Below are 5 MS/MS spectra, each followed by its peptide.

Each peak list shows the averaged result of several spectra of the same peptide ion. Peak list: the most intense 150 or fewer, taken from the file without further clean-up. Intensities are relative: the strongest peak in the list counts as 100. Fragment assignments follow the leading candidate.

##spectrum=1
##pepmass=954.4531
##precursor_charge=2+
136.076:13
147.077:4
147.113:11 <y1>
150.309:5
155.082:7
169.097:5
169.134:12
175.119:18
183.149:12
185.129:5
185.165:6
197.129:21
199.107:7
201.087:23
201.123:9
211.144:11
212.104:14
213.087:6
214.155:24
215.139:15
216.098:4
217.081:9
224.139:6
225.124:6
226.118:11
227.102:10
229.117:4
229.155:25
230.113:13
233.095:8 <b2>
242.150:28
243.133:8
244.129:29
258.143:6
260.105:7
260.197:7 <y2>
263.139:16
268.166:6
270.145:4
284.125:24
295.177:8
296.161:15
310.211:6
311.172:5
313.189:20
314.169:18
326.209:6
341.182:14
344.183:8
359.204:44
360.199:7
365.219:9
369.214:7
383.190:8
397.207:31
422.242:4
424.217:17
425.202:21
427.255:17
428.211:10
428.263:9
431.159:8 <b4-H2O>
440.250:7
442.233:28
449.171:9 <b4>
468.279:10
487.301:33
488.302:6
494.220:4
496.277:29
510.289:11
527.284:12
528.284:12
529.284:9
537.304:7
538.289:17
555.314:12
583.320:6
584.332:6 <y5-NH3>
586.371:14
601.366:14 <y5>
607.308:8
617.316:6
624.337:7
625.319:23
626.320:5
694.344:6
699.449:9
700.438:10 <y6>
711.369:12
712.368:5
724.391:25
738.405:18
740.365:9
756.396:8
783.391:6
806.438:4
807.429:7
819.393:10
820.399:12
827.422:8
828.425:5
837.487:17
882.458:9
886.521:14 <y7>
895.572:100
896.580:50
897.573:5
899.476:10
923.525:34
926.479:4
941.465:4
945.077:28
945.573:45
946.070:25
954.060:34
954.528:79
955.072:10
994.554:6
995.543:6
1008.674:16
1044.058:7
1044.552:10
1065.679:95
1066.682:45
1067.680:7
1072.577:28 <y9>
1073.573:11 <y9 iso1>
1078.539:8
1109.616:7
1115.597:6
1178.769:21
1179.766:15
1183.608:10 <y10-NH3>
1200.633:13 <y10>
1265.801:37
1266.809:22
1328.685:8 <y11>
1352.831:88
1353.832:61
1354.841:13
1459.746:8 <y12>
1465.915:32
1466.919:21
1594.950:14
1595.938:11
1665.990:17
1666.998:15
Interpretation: MTSEMQQGEWVNNLLK
How sure: probable, 90%
From protein: Murein DD-endopeptidase MepM (mepM, P0AFS9); Location: 174-189; Taxon: Escherichia coli; Order not shown by the fragments: M1-T2, S3-E4, G8-E9, N12-L14

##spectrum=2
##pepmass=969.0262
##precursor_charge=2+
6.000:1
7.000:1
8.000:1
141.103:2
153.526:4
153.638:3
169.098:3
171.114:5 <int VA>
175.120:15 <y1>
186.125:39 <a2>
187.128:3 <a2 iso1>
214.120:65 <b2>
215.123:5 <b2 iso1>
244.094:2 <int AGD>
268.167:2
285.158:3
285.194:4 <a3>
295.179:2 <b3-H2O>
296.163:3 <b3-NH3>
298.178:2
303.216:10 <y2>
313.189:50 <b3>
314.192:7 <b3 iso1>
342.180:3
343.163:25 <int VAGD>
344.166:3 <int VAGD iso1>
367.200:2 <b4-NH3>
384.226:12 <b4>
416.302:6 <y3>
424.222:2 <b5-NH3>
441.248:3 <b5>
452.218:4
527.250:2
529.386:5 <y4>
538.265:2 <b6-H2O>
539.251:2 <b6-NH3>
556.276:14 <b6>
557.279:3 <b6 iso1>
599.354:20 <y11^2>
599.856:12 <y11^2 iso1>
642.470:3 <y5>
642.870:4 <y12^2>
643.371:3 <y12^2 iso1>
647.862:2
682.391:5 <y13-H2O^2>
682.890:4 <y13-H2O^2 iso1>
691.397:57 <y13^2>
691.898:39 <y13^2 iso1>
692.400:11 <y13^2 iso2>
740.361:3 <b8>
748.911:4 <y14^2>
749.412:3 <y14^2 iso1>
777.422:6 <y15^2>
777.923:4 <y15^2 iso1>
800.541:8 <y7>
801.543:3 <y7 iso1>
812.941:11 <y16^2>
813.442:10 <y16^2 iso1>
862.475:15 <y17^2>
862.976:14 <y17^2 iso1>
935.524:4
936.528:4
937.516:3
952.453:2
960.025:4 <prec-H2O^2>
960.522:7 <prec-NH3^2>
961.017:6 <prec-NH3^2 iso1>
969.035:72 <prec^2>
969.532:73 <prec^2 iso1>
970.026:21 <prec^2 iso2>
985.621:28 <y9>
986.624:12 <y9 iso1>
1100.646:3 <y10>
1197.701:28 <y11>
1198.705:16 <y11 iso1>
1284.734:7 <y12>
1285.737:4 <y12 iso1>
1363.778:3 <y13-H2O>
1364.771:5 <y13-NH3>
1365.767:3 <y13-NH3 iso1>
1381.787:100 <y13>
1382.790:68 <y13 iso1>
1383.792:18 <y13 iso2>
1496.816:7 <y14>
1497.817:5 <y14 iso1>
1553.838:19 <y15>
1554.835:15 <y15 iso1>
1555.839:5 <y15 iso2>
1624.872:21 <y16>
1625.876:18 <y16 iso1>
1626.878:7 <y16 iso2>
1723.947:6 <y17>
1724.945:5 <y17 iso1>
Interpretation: NVVAGDPSPDGQGTLLIKR
How sure: secure, 99%
Order not shown by the fragments: N1-V2, G11-Q12, G13-T14

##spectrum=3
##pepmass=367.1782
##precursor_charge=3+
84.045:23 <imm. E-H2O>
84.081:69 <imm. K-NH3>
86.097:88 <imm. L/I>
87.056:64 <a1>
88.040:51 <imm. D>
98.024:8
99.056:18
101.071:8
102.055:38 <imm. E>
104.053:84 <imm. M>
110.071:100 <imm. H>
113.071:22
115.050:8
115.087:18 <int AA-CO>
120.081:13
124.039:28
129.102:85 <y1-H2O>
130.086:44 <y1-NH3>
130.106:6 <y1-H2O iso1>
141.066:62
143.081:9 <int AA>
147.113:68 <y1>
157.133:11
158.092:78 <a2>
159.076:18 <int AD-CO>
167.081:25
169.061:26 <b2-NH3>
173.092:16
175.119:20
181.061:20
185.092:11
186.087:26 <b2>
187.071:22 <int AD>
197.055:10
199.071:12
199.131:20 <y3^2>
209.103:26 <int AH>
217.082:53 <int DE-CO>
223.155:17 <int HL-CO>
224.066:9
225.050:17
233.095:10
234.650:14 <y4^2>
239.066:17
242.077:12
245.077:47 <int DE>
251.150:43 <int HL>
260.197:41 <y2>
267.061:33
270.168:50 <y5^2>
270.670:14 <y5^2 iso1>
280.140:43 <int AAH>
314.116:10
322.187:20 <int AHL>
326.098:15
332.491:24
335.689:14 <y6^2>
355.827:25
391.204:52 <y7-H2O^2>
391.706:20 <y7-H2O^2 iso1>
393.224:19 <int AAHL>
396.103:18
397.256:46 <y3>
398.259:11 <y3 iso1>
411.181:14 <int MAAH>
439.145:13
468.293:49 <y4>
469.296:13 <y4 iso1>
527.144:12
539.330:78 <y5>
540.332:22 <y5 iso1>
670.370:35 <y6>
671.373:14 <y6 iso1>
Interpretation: NADEMAAHLK
How sure: secure, 99%
From protein: Aldehyde reductase YahK (yahK, P75691); Location: 227-236; Taxon: Escherichia coli; Order not shown by the fragments: N1-A2, D3-E4

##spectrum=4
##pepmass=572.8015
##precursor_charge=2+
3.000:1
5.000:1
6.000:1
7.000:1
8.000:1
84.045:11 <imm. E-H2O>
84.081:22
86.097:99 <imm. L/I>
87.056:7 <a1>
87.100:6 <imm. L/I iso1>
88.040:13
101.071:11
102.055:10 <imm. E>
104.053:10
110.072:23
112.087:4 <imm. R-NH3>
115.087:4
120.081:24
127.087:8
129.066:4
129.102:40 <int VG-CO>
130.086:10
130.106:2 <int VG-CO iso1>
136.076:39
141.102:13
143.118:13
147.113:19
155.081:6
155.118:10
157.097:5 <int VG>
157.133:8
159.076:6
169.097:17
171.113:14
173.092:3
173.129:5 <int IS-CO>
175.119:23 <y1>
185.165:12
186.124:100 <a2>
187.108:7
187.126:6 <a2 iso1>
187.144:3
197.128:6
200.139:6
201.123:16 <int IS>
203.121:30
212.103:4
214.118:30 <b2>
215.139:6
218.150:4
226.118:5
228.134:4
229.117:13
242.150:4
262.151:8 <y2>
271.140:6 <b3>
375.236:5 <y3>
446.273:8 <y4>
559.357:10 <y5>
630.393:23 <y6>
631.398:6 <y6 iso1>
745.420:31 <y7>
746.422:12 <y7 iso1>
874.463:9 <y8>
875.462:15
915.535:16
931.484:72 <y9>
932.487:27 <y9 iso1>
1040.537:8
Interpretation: NVGEN(deam)ALAISR
How sure: secure, 99%
From protein: Bifunctional protein GlmU (glmU, P0ACC7); Location: 430-440; Taxon: Escherichia coli; Order not shown by the fragments: N1-V2

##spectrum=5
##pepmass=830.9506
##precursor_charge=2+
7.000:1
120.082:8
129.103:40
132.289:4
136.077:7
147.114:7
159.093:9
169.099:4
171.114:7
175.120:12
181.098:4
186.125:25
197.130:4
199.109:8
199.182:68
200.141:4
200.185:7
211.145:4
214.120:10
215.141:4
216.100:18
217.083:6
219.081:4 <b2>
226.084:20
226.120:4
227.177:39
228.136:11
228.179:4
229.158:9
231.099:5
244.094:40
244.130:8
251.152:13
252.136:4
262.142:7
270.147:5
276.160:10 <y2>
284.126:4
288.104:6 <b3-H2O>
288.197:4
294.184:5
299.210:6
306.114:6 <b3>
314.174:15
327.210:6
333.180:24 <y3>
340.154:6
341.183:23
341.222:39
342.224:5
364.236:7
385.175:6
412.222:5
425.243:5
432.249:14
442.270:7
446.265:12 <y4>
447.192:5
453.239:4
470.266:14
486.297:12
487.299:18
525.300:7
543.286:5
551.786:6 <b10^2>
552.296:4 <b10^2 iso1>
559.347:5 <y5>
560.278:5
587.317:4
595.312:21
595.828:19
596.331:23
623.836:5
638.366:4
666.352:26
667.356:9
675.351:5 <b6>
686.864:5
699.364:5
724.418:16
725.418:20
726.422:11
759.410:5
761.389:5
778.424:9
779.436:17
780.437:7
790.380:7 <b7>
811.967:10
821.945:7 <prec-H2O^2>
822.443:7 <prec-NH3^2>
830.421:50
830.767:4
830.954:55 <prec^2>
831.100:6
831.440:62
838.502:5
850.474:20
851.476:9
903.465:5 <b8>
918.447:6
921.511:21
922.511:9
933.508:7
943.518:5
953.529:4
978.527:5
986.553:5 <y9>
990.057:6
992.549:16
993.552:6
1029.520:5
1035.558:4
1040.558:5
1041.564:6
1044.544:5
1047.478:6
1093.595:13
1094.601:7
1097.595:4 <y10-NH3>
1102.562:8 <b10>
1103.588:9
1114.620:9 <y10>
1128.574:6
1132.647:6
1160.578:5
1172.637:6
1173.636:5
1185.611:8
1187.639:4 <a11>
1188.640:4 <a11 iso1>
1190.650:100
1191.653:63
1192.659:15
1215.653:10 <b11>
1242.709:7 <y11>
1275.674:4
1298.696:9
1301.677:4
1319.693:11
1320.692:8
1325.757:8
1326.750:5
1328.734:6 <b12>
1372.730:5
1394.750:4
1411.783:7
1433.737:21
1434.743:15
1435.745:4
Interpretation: MSSLKQDLQALLGKE
How sure: probable, 90%
From protein: Macrodomain Ter protein (matP, P0A8N0); Location: 136-150; Taxon: Escherichia coli; Order not shown by the fragments: M1-S2, Q9-A10, K14-E15

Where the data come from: The sample analysed here came from Escherichia coli. Fragmentation: HCD.